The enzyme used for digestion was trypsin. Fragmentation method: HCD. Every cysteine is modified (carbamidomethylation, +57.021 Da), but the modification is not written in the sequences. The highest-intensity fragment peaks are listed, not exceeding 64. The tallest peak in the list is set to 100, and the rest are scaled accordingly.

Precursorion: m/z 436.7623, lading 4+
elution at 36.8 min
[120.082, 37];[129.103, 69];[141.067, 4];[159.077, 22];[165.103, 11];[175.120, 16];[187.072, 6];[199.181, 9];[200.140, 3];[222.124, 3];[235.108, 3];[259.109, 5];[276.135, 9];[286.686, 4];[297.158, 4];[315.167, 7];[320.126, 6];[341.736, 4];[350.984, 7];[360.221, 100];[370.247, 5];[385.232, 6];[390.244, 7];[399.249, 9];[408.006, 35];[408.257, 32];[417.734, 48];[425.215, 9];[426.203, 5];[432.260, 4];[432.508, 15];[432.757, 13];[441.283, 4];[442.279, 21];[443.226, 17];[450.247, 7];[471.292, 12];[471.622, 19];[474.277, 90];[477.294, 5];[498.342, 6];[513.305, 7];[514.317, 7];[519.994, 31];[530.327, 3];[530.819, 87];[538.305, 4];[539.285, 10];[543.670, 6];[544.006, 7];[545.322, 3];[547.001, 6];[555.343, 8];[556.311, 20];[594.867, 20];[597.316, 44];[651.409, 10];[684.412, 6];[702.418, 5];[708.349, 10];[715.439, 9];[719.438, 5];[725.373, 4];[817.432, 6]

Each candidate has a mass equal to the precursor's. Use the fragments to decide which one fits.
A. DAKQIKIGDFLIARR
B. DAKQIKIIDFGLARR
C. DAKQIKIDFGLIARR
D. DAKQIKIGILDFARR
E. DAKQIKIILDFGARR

Option B, DAKQIKIIDFGLARR. Looking at matched b and y ions, we get 15 for A, 20 for B, 15 for C, 16 for D and 16 for E.

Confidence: confident, 99%
Interpreted peaks: 360.221 (y(6)^2), 474.277 (y(8)^2), 530.819 (y(9)^2), 417.734 (y(7)^2), 120.082 (immonium F), 408.006 (y(14)^4), 408.257 (y(14)^4 iso1), 519.994 (y(13)^3), 159.077 (a(2)), 594.867 (y(10)^2), 556.311 (b(5)), 443.226 (b(4)), 175.120 (y(1)), 432.508 (p-NH3^4), 432.757 (p-NH3^4 iso1), 651.409 (y(11)^2), 539.285 (b(5)-NH3), 399.249 (b(7)^2), 715.439 (y(12)^2), 425.215 (b(4)-H2O), 555.343 (y(5)-NH3), 513.305 (b(9)^2), 315.167 (b(3)), 544.006 (y(14)^3 iso1), 390.244 (b(7)-H2O^2), 684.412 (b(6)), 187.072 (b(2)), 320.126 (DFG internal), 543.670 (y(14)^3), 385.232 (y(3)-NH3), 498.342 (KQIK internal), 817.432 (y(7)-NH3), 370.247 (KQI internal), 719.438 (y(6)), 426.203 (b(4)-NH3), 477.294 (y(12)^3), 432.260 (p-H2O^4), 286.686 (y(5)^2), 297.158 (b(3)-H2O), 441.283 (AKQI internal), 538.305 (b(5)-H2O), 200.140 (AK internal)